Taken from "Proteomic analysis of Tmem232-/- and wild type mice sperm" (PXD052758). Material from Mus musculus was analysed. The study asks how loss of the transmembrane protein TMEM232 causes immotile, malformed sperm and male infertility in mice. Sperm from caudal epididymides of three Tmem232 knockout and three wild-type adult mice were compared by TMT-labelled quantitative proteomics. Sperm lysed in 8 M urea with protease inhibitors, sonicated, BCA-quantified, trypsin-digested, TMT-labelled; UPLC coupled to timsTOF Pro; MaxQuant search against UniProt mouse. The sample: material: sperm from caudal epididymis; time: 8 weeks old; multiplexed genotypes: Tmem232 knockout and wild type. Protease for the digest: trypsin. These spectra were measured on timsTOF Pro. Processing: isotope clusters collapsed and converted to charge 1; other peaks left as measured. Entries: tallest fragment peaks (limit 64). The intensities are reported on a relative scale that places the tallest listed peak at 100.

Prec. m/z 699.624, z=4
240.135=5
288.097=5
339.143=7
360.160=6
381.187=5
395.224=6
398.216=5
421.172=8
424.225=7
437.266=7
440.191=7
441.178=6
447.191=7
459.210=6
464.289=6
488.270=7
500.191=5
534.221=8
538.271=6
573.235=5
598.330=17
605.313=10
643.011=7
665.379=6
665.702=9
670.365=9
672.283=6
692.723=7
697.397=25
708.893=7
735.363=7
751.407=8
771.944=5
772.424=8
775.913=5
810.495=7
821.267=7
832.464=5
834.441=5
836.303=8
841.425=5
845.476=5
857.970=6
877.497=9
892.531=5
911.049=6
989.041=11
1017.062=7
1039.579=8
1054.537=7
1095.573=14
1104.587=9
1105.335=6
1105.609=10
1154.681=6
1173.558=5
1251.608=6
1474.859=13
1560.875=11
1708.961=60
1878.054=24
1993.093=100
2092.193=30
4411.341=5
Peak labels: y3 398.22 | y5 598.33 | y6 697.40 | y7 810.50 | y9 1039.58 | y14 1560.88 | y17 1878.05 | y18 1993.09 | y19 2092.19 | y3-NH3 381.19 | y14-H2O++ 771.94 | y14-NH3++ 772.42 | y15-H2O++ 845.48 | y20-NH3++ 1095.57 | b3-H2O 240.14 | internal SHN 339.14 | internal MLD 360.16 | internal SMLD 447.19
Possible peptides:
1. GISSMLDVN[+0.9840]GLFSLAHITQLVLSHNK [75%]